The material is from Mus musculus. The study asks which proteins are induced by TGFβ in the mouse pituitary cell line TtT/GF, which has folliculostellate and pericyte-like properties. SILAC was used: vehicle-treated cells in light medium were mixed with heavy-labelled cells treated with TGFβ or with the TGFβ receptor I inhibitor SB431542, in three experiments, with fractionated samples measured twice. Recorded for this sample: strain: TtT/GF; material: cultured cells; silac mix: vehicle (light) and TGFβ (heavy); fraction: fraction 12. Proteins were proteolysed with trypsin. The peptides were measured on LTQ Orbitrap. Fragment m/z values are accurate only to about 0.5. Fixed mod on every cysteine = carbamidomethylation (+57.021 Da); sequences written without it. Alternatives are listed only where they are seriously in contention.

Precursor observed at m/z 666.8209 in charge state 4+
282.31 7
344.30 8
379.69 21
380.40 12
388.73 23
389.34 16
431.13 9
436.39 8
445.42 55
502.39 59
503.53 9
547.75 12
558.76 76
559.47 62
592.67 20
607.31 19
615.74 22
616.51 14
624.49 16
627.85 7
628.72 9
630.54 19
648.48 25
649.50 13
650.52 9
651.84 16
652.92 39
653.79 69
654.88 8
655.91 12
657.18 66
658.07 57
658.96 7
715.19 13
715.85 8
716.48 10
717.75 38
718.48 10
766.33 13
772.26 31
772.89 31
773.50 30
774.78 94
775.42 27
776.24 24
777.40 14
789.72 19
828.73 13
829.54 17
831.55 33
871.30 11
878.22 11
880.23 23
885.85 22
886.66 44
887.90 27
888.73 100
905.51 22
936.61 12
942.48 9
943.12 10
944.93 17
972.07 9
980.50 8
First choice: HHNQSTAINLNNPESQSMHLETR(+6)
Conf.: 0.99
Other candidates: -
Modified residues: a heavy SILAC label on R23
Error: -0.8 ppm
Intensity explained: 35%
Bond coverage: 8 of 22
From protein: Eukaryotic translation initiation factor 3 subunit A (Eif3a, P23116)
Ion assignments:
ion	m/z
y2	282.31
b7²⁺	388.73
b8²⁺	445.42
b9²⁺	502.39
b10²⁺	558.76
b11²⁺	615.74
y12²⁺	717.75
y13²⁺	774.78
b15²⁺	829.54
y14²⁺	831.55
y15²⁺	888.73
y16²⁺	944.93
y17²⁺	980.50